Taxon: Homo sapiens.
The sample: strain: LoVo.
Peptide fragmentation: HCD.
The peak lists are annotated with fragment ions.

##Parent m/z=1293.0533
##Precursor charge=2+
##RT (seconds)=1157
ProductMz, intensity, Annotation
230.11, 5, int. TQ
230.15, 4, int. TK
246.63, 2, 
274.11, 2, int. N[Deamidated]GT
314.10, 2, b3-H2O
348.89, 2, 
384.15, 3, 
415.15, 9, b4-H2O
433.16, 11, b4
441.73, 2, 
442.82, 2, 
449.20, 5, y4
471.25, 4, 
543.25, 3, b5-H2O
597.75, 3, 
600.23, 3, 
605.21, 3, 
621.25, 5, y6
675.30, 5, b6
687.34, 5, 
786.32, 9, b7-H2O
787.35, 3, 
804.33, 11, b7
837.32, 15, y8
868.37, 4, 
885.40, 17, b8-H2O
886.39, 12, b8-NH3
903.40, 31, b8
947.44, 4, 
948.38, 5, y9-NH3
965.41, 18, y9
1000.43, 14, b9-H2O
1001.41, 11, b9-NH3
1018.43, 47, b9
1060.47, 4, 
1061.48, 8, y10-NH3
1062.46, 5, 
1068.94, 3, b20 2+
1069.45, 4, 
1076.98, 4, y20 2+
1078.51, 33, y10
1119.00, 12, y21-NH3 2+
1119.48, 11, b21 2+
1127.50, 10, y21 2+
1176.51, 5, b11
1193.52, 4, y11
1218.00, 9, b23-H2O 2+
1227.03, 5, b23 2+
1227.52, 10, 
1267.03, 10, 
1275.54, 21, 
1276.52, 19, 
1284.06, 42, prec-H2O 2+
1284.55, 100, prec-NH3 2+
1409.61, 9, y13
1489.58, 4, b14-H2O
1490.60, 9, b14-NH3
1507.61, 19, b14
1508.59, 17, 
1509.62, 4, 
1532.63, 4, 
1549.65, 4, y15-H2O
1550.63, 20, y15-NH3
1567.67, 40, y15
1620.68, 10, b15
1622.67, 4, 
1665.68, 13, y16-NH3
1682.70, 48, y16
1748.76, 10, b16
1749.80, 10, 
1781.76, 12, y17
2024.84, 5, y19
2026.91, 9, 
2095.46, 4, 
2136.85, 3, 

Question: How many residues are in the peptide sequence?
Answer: It has 24 residues.

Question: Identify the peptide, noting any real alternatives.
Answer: ESDTKNEVN[Deamidated]GTSEDIKSEGDTQSN
Reliability: very strong, 99%
Competing matches: none